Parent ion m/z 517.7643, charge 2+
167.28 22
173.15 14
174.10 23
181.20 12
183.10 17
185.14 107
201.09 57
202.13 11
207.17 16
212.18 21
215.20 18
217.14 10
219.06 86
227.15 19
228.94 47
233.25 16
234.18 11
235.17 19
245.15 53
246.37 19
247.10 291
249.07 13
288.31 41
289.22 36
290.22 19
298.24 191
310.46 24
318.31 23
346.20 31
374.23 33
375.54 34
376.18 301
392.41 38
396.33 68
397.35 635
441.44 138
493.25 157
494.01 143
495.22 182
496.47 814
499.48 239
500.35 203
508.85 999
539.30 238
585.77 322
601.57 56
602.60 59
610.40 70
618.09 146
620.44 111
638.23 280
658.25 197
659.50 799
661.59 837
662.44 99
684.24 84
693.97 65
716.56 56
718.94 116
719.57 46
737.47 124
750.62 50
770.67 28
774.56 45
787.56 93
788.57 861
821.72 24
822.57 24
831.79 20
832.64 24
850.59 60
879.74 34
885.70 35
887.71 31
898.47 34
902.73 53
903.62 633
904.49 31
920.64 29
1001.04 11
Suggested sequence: MDEYVVLR(+10) (prob. 0.99)
Modified residues: a heavy SILAC label on R8
Calculated monoisotopic mass: 1033.5142 Da
Protein match: NAD dependent epimerase/dehydratase family protein (NWMN_2341, A0A0H3KIN8)
Organism: Staphylococcus aureus
Observed mass: 1033.514 Da
Stretches of unproven order: none
Fragment assignments: y1-H2O (167.28) | y1 (185.14) | a2 (219.06) | b2 (247.10) | y2 (298.24) | b3 (376.18) | y3 (397.35) | y4 (496.47) | precursor-H2O^2+ (508.85) | b4 (539.30) | b5 (638.23) | y5 (659.50) | b6 (737.47) | y6 (788.57) | b7 (850.59) | y7 (903.62) | y7 iso1 (904.49)

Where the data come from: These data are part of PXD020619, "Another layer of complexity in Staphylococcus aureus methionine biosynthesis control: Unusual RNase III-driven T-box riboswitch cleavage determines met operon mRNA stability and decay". Sampled organism(s): Staphylococcus aureus subsp. aureus str. Newman. Sample details: strain: Newman; material: cells; medium: chemically defined medium without methionine; treatment: methionine addition after methionine deprivation; dose: 10 mM methionine. Digest: trypsin. Fragment m/z values are accurate only to about 0.5.